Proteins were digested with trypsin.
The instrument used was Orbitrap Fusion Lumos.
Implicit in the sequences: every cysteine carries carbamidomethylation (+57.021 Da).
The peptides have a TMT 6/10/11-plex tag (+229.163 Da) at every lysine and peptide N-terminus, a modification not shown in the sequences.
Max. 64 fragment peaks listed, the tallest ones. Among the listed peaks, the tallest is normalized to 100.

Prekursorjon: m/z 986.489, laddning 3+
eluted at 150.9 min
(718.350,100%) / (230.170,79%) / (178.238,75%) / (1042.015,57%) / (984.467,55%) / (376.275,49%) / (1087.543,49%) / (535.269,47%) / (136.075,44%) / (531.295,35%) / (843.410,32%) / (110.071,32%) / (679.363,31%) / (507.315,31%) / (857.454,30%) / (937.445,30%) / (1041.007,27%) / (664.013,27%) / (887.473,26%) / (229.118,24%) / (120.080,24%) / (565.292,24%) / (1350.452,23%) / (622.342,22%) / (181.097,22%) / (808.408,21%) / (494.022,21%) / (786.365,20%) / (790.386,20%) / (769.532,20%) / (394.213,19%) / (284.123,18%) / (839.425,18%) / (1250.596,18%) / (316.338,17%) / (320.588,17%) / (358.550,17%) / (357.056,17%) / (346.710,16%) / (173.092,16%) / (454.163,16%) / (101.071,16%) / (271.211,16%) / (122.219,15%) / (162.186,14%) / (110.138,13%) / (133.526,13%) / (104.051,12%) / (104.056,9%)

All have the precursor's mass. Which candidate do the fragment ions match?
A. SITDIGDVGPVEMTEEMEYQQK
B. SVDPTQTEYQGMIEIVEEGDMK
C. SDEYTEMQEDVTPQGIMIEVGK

B = SVDPTQTEYQGMIEIVEEGDMK. The b and y ions that match come to 1 for A, 10 for B and 1 for C.

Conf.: 0.99
Peak identities:
m/z 376.275: y1 +K
m/z 507.315: y2 +M
m/z 622.342: y3 +D
m/z 679.363: y4 +G
m/z 808.408: y5 +E
m/z 937.445: y6 +E
m/z 531.295: b3 +SVD
m/z 857.454: b6 +PTQ
m/z 1087.543: b8 +TE
m/z 1250.596: b9 +Y
m/z 101.071: Q immonium
m/z 104.051: M immonium
m/z 136.075: Y immonium
m/z 230.170: whole tag